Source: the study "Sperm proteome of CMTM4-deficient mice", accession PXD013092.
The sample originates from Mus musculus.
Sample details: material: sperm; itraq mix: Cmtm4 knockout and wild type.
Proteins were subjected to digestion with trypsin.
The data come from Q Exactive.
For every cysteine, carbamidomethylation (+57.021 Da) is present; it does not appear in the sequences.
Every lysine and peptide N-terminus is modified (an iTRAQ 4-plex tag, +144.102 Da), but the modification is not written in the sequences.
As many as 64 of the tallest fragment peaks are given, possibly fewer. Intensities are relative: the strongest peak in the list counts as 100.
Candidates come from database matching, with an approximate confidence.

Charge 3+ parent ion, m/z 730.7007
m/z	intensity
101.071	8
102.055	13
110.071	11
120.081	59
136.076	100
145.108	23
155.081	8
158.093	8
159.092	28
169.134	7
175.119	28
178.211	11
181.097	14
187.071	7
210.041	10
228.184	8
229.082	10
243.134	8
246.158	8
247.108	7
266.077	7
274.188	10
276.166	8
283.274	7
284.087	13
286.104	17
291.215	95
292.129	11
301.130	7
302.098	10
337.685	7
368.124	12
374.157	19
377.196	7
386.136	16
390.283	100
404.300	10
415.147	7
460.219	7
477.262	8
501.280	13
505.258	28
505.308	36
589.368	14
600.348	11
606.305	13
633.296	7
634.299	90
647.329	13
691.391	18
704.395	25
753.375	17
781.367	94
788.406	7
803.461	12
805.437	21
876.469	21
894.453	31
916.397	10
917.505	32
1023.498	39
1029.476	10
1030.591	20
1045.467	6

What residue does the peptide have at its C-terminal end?
Residue: lysine (K).

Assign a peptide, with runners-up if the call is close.
MTQEFLEYQANWDVK
Match probability: 99%

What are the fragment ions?
y1 (291.215), y2 (390.283), y3 (505.308), y4 (691.391), y5 (805.437), y6 (876.469), b2 (377.196), b3 (505.258), b4 (634.299), b5 (781.367), b6 (894.453), b7 (1023.498), y1-NH3 (274.188), y4-NH3++ (337.685), y5-NH3 (788.406), a3 (477.262), a4 (606.305), a5 (753.375), LE internal (243.134), YQ internal (292.129), NW internal (301.130), imm Q (101.071), imm E (102.055), imm F (120.081), imm Y (136.076), imm W (159.092), intact tag (145.108)

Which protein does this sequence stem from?
Epididymis-specific alpha-mannosidase (Man2b2, O54782), residues 625 to 639.

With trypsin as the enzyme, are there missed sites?
No missed sites.

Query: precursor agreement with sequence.
+4.4 ppm, based on a calculated m/z of 730.6975.